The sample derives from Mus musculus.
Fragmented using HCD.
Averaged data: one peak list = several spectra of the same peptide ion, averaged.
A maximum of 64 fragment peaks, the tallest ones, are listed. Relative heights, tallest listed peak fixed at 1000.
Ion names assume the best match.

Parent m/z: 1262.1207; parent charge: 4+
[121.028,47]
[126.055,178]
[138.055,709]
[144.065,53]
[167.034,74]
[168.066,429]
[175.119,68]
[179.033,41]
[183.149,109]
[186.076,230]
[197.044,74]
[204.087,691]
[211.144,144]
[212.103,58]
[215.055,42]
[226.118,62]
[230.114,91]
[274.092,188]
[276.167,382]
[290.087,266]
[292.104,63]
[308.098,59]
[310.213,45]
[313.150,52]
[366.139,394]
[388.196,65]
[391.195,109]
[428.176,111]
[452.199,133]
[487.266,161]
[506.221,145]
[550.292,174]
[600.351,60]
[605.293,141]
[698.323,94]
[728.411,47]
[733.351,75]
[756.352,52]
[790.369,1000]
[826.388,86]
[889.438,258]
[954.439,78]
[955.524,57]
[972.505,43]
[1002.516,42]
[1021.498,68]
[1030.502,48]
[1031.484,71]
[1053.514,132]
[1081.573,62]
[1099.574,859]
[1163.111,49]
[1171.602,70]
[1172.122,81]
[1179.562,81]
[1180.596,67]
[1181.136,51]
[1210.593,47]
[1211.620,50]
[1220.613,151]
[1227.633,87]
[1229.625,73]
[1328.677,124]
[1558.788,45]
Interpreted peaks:
y1: 175.119
y2: 276.167
y3: 391.195
y4: 506.221
y5: 605.293
y6: 733.351
y7: 790.369
y8: 889.438
y9: 1002.516
y10: 1099.574
y10^2: 550.292
y11: 1227.633
y12: 1328.677
b5: 698.323
b6: 826.388
b7: 954.439
b8: 1053.514
b19^2: 1030.502
b23^2: 1229.625
y10-H2O: 1081.573
y11-NH3: 1210.593
b3-H3PO4: 388.196
b4-H3PO4: 487.266
b5-H3PO4: 600.351
b6-H3PO4: 728.411
b8-H3PO4: 955.524
b10-H2O: 1179.562
b19-H2O^2: 1021.498
b23-H2O^2: 1220.613
internal PL-CO: 183.149
internal PL: 211.144
internal QT-H2O: 212.103
internal PQ: 226.118
internal QT: 230.114
internal PLV: 310.213
internal PQS: 313.150
internal PQSD: 428.176
Peptide candidates:
1. (itraq4)-SSS(ph)VIQQVGSPLAQGTHSAPTSLPQSDLSQFQTQTQPLVGQVDDTR (prob. 50%)
2. (itraq4)-SS(ph)SVIQQVGSPLAQGTHSAPTSLPQSDLSQFQTQTQPLVGQVDDTR (prob. 35%)
3. (itraq4)-S(ph)SSVIQQVGSPLAQGTHSAPTSLPQSDLSQFQTQTQPLVGQVDDTR (prob. 5%)
Protein: TSC22 domain family protein 2 (Tsc22d2, E9Q7M2)